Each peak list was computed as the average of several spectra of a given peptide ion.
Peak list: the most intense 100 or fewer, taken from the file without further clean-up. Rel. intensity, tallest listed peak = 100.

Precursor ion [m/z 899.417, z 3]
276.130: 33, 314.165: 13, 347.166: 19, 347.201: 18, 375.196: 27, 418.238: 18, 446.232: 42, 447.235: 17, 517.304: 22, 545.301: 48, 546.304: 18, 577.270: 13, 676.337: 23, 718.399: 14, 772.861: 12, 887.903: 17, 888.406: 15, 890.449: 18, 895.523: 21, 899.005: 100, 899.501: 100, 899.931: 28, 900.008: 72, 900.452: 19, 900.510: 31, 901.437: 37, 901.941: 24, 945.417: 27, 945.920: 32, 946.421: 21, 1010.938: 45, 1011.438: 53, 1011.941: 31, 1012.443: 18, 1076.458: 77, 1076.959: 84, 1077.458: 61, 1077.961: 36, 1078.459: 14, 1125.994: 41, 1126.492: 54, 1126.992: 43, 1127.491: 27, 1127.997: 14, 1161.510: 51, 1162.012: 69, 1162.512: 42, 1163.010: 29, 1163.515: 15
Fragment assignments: 1076.959 y21^2 iso1; 1076.458 y21^2; 1162.012 y23^2 iso1; 1077.458 y21^2 iso2; 1126.492 y22^2 iso1; 1011.438 y20^2 iso1; 1161.510 y23^2; 545.301 b6; 1010.938 y20^2; 1126.992 y22^2 iso2; 1162.512 y23^2 iso2; 446.232 b5; 1125.994 y22^2; 1077.961 y21^2 iso3; 276.130 b3; 945.920 y19^2 iso1; 1011.941 y20^2 iso2; 1163.010 y23^2 iso3; 945.417 y19^2; 375.196 b4; 1127.491 y22^2 iso3; 676.337 b7; 517.304 a6; 946.421 y19^2 iso2; 890.449 y10; 1012.443 y20^2 iso3; 546.304 b6 iso1; 418.238 a5; 347.201 a4; 447.235 b5 iso1; 887.903 y18^2; 888.406 y18^2 iso1; 718.399 y8; 772.861 y16^2
Interpretation: GFAVAVMMDTEGSEIHMGDLGGASSVK (prob. 0.90)
Elemental formula: C113H182N30O40S3
Calculated mass: 2695.2292 Da
Residues whose order the peaks leave open: G1-A3, T10-E11, G12-M17, G18-D19, L20-K27

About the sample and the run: The sample derives from Zea mays. Fragmentation used: CID.